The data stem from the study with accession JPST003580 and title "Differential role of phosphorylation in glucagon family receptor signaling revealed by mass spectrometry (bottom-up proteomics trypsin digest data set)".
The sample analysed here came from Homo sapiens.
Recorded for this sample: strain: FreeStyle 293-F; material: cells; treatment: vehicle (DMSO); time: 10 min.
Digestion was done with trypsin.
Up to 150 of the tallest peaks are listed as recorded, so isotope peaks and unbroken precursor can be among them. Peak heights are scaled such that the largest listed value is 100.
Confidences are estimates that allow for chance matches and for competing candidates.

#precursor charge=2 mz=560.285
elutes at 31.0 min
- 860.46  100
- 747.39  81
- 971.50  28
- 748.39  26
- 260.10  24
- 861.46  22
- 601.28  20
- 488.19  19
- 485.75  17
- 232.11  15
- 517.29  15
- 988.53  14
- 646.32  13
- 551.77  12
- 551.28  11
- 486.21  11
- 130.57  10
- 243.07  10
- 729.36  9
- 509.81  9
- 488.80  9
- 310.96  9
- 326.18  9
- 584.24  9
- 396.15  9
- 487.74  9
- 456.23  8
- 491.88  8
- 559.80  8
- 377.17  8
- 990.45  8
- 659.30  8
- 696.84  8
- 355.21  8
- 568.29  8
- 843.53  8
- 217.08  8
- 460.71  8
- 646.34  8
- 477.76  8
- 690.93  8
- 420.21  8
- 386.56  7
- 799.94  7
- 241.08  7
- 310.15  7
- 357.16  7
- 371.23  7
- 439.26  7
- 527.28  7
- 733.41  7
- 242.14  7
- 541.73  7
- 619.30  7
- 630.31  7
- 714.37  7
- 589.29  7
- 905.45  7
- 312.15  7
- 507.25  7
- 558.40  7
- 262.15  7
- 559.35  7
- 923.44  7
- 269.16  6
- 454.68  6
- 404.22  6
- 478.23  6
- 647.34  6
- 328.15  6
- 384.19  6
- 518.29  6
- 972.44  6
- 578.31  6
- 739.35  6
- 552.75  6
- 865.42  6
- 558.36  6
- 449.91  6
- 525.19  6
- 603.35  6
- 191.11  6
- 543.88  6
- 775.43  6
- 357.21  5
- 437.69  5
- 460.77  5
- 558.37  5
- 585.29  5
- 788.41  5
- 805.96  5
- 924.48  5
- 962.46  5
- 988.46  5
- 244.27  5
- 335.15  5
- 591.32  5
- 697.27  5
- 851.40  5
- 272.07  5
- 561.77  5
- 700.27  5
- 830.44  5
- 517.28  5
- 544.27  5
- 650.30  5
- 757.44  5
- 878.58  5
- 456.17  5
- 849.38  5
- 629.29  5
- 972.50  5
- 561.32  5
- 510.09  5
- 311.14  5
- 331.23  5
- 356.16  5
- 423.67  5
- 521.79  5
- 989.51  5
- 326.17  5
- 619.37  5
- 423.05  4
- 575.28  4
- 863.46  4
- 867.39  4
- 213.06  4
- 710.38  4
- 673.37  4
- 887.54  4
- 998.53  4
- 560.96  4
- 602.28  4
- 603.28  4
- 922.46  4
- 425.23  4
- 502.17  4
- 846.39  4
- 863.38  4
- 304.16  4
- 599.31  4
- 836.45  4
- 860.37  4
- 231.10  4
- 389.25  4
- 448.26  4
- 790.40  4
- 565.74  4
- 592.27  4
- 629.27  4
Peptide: MQITEEQIK
ID confidence: 99%
Close rivals: none
Theoretical neutral mass: 1118.5642 Da
Matched intensity: 35%
Backbone bonds with an ion: 6 of 8
From protein: Importin-9 (IPO9, Q96P70)
Measured neutral mass: 1118.555 Da
Order not shown by the fragments: E6-Q7, I8-K9
Ion assignments: 232.11: a2 | 260.10: b2 | 356.16: b3-NH3 | 371.23: y3-NH3 | 456.23: b4-H2O | 485.75: y8-H2O^2 | 488.19: internal TEEQ | 517.29: y4 | 551.28: precursor-H2O^2 | 551.77: precursor-NH3^2 | 603.28: b5 | 646.34: y5 | 729.36: y6-H2O | 747.39: y6 | 748.39: y6 13C | 860.37: b7 | 860.46: y7 | 861.46: y7 13C | 971.50: y8-NH3 | 972.50: y8-NH3 13C | 988.53: y8